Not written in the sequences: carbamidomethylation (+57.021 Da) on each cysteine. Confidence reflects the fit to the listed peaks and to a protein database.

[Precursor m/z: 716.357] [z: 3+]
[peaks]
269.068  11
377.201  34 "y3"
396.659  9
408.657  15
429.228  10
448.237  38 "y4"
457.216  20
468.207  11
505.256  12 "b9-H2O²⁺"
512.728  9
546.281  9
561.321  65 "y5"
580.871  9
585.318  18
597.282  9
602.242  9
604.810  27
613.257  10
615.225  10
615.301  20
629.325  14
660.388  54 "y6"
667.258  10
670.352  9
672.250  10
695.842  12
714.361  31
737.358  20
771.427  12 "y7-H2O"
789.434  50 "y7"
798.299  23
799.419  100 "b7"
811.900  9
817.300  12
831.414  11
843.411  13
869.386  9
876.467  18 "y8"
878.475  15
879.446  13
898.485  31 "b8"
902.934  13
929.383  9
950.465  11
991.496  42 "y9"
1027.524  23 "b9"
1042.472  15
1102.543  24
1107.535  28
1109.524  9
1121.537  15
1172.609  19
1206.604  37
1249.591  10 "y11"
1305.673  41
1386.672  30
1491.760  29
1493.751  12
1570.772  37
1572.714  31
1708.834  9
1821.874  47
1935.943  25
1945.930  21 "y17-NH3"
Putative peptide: ALEKVEEVEEDSEVLATEK (near certain)
Modifications: none
Bond coverage: 10 of 18
Order not fixed by the main ion series: A1-E7, T17-K19

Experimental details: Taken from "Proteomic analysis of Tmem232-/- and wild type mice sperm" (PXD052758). The sample under study is from Mus musculus. The sample: material: sperm from caudal epididymis; time: 8 weeks old; multiplexed genotypes: Tmem232 knockout and wild type. Proteins were proteolysed with trypsin. Instrument = timsTOF Pro. These are deconvoluted peaks, so an ion of higher charge, the precursor included, can appear at its 1+ m/z.